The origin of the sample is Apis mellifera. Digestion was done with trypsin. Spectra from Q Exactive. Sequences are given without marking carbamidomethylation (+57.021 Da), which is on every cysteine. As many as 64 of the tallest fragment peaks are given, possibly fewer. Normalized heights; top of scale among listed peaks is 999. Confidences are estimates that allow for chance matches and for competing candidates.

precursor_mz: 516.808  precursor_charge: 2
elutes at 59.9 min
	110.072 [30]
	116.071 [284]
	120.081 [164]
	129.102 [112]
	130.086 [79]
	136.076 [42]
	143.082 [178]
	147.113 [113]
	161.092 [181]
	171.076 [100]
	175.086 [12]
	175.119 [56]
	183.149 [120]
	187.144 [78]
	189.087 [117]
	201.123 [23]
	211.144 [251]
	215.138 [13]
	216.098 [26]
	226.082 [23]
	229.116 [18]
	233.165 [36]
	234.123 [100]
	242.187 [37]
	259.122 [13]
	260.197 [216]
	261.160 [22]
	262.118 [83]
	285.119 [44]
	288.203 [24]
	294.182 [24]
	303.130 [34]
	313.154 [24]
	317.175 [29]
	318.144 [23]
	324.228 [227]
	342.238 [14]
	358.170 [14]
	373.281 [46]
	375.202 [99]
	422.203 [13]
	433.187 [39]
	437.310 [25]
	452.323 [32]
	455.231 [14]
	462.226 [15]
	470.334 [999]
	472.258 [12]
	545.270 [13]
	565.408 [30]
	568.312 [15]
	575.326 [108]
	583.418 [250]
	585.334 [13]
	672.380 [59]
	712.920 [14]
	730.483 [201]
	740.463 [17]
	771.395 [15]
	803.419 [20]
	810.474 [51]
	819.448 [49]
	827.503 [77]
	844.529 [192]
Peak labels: 147.11 (y1 +K), 260.20 (y2 +L), 373.28 (y3 +L), 470.33 (y4 +P), 583.42 (y5 +L), 730.48 (y6 +F), 844.53 (y7 +N), 189.09 (b2 +ST), 303.13 (b3 +N), 129.10 (y1-H2O), 130.09 (y1-NH3), 242.19 (y2-H2O), 452.32 (y4-H2O), 827.50 (y7-NH3), 171.08 (b2-H2O), 285.12 (b3-H2O), 545.27 (b5-H2O), 161.09 (a2), 183.15 (internal LP-CO), 211.14 (internal LP), 216.10 (internal TN), 233.17 (internal FL-CO), 234.12 (internal NF-CO), 261.16 (internal FL), 262.12 (internal NF), 324.23 (internal LPL), 375.20 (internal NFL), 437.31 (internal LPLL), 472.26 (internal NFLP), 120.08 (imm(F))
Putative peptide: STNFLPLLK
Confidence: high, 99%
Modifications: none
Molecular formula: C49H81N11O13
Calculated mass: 1031.6015 Da
Protein's organism: Apis mellifera
Order taken from the database: S1-T2